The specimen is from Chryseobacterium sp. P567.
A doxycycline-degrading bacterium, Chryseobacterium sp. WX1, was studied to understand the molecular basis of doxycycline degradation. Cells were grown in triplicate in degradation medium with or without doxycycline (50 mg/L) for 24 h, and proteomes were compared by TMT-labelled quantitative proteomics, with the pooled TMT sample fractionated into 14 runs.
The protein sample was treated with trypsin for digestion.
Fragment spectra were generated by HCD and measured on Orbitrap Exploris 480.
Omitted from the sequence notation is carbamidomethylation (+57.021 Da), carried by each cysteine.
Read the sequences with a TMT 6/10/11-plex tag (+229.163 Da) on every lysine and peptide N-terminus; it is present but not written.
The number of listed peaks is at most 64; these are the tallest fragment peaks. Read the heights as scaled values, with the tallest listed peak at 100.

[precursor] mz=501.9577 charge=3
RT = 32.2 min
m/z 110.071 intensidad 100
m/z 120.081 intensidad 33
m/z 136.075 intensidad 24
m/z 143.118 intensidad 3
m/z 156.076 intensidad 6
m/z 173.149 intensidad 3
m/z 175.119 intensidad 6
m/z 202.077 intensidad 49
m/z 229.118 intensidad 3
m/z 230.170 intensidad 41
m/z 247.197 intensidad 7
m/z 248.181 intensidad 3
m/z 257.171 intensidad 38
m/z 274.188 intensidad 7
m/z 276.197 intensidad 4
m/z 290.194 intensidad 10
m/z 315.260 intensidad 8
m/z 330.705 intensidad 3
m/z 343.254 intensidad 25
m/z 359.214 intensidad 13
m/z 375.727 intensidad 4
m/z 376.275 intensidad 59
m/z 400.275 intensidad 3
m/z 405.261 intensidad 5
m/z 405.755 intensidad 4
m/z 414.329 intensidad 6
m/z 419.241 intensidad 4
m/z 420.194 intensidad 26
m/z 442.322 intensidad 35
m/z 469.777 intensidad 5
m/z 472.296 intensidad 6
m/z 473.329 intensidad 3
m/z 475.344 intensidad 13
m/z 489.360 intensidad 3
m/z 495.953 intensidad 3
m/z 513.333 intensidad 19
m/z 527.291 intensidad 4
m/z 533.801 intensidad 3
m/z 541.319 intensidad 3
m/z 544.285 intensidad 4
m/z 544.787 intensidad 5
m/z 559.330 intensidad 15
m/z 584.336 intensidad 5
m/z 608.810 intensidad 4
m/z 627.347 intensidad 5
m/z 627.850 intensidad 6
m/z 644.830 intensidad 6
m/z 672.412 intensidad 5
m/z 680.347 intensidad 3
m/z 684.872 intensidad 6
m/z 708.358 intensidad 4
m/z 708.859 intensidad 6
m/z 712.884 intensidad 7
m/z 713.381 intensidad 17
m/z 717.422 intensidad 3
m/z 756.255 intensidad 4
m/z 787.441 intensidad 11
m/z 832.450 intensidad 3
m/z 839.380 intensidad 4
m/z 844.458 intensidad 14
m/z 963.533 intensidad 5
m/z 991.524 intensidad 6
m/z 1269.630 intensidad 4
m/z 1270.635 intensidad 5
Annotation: y1 at 376.275; y2 at 513.333; y2++ at 257.171; y3++ at 330.705; y4 at 717.422; y5 at 832.450; b1 at 359.214; b2 at 472.296; b3 at 559.330; b4 at 672.412; b5 at 787.441; b6 at 844.458; b7 at 991.524; b3-H2O at 541.319; a7 at 963.533; parent-H2O+++ at 495.953; internal LD at 229.118; imm(H) at 110.071; imm(F) at 120.081; whole tag at 230.170
Best hit: EISLDGFHK
Probability: 0.99
Other candidates: none found
Modifications: only the fixed ones
Chemical formula: C63[13C]8H112N14[15N]2O19
Mass error: +0.9 ppm
Backbone bonds with an ion: 8 of 8
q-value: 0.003
Protein: TetR/AcrR family transcriptional regulator (EU348_06040, A0A411DK80)
Protein positions: 63-71
Precursor neutral mass: 1502.851 Da
Specificity: one end was not made by the enzyme